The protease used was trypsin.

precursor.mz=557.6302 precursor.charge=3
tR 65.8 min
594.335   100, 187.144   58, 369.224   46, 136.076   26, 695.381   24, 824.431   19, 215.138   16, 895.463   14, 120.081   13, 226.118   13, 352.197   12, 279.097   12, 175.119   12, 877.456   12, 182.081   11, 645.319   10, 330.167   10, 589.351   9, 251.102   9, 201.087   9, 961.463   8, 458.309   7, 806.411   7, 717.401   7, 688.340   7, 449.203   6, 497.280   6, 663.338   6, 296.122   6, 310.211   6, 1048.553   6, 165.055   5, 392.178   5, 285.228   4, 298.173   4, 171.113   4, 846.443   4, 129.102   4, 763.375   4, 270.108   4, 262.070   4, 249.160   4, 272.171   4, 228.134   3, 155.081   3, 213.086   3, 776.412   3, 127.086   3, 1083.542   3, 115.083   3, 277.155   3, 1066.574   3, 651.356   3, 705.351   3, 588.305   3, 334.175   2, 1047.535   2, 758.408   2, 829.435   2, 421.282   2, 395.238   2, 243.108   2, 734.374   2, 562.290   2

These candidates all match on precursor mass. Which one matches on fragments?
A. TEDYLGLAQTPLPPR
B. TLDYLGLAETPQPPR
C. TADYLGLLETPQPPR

Option B. The counts of b and y ions that match are 3 for A, 12 for B and 8 for C.

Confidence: 99%
Matched peaks: 136.076 -> Imm-Y; 171.113 -> internal LG; 175.119 -> y1; 187.144 -> a2; 201.087 -> internal AE; 215.138 -> b2; 226.118 -> internal PQ; 249.160 -> internal YL-28; 251.102 -> internal DY-28; 272.171 -> y2; 277.155 -> internal YL; 279.097 -> internal DY; 330.167 -> b3; 334.175 -> internal YLG; 352.197 -> y3-17; 369.224 -> y3; 449.203 -> internal DYLG; 497.280 -> y4; 588.305 -> b5-18; 594.335 -> y5; 645.319 -> b6-18; 663.338 -> b6; 695.381 -> y6; 758.408 -> b7-18; 776.412 -> b7; 806.411 -> y7-18; 824.431 -> y7; 829.435 -> b8-18; 877.456 -> y8-18; 895.463 -> y8; 1048.553 -> y10-17